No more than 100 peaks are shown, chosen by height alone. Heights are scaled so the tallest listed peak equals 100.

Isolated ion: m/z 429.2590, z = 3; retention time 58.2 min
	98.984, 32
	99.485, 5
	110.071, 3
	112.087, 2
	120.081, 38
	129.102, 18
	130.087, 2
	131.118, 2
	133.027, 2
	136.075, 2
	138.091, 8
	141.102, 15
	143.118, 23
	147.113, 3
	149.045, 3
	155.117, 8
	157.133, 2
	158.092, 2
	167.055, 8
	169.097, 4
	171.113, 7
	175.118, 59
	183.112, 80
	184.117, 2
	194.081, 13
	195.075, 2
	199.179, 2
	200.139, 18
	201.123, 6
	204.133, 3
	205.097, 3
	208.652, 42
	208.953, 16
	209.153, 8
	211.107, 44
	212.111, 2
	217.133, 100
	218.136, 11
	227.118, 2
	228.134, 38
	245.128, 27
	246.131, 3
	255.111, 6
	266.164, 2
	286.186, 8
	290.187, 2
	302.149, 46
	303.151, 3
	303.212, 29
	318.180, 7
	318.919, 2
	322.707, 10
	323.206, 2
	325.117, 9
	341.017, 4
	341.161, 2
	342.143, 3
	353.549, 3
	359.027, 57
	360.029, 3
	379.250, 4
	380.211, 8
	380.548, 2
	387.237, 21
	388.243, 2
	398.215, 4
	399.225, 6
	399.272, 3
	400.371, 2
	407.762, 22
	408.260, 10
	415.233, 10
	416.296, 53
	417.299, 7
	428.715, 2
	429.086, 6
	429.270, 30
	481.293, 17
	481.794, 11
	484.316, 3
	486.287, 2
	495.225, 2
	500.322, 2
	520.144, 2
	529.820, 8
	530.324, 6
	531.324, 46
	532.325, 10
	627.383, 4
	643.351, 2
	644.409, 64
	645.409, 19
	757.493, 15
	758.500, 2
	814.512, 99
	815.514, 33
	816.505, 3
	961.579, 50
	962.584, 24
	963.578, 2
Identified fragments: 112.087 -> imm R-NH3, 120.081 -> imm F, 143.118 -> internal GI-CO, 158.092 -> y(1)-NH3, 171.113 -> internal GI, 175.118 -> y(1), 200.139 -> a(2), 205.097 -> internal FG, 208.652 -> y(3)^2, 209.153 -> y(3)^2 M+1, 211.107 -> b(2)-NH3, 212.111 -> b(2)-NH3 M+1, 217.133 -> internal PF-CO, 218.136 -> internal PF-CO M+1, 228.134 -> b(2), 245.128 -> internal PF, 246.131 -> internal PF M+1, 266.164 -> y(4)^2, 286.186 -> y(2)-NH3, 302.149 -> internal PFG, 303.151 -> internal PFG M+1, 303.212 -> y(2), 318.180 -> internal FGI, 322.707 -> y(5)^2, 323.206 -> y(5)^2 M+1, 353.549 -> y(9)^3, 379.250 -> y(6)^2, 399.225 -> internal GILD, 399.272 -> y(3)-NH3, 407.762 -> y(7)^2, 408.260 -> y(7)^2 M+1, 415.233 -> internal PFGI, 416.296 -> y(3), 417.299 -> y(3) M+1, 481.293 -> y(8)^2, 481.794 -> y(8)^2 M+1, 529.820 -> y(9)^2, 530.324 -> y(9)^2 M+1, 531.324 -> y(4), 532.325 -> y(4) M+1, 627.383 -> y(5)-NH3, 644.409 -> y(5), 645.409 -> y(5) M+1, 757.493 -> y(6), 758.500 -> y(6) M+1, 814.512 -> y(7), 815.514 -> y(7) M+1, 961.579 -> y(8), 962.584 -> y(8) M+1
Putative peptide: LNPFGILDIKR, probability 99%
Monoisotopic mass: 1284.7554 Da
Mass error: -0.2 ppm
Bonds covered: 9 of 10
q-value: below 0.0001
Protein match: NAD(P)-binding domain-containing protein (PTTT1_LOCUS2834, A0A8J9WZL5)
Location: 211-221
Residues the ladder does not order: L1-N2

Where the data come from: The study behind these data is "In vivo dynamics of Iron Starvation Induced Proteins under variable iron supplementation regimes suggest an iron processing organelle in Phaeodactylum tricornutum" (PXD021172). Sample species: Phaeodactylum tricornutum. Experimental condition: material: cells. Protease for the digest: trypsin. Instrument = Q Exactive Plus.